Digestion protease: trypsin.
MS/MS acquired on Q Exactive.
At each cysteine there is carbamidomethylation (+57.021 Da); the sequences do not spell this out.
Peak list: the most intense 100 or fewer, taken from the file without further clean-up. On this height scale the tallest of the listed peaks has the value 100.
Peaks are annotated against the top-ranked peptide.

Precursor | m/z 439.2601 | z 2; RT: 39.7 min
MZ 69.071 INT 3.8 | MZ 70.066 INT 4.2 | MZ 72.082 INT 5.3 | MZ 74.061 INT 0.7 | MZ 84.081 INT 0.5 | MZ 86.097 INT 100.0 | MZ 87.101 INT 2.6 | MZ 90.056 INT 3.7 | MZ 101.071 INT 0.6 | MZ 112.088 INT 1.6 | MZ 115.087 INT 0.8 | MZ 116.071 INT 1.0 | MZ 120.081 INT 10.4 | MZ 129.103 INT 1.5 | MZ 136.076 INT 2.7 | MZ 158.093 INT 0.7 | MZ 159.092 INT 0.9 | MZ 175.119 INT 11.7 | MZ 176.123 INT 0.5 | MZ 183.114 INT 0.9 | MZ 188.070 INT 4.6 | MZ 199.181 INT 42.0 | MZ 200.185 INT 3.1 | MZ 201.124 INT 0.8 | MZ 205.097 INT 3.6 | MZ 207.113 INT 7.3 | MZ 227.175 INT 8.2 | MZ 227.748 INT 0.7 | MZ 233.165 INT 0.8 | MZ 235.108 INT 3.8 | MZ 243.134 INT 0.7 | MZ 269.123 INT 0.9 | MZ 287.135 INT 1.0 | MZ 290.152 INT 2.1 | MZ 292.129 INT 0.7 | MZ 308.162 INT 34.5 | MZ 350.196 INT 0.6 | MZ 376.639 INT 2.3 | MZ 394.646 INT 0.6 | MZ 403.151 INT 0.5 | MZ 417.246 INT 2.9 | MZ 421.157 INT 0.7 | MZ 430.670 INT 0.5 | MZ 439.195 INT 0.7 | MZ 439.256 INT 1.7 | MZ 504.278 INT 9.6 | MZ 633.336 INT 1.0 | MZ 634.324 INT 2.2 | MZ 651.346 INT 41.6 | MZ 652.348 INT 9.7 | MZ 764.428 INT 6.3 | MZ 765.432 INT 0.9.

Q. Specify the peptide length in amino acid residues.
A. It contains 7 residues.

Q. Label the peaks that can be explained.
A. 175.119 -> y1 | 417.246 -> y3 | 651.346 -> y5 | 764.428 -> y6 | 227.175 -> b2 | 158.093 -> y1-NH3 | 633.336 -> y5-H2O | 634.324 -> y5-NH3 | 199.181 -> a2 | 207.113 -> int. AY-CO | 235.108 -> int. AY | 243.134 -> int. EL | 86.097 -> Imm-L/I | 112.088 -> Imm-R-NH3 | 136.076 -> Imm-Y | 87.101 -> Imm-L/I isotope | 176.123 -> y1 isotope | 200.185 -> a2 isotope | 652.348 -> y5 isotope | 765.432 -> y6 isotope

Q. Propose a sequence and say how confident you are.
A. LLAYELR
Reliability: probable
Next best: none

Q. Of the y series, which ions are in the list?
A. y1, y3, y5 and y6.

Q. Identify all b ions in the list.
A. b2.

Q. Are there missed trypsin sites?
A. No missed sites.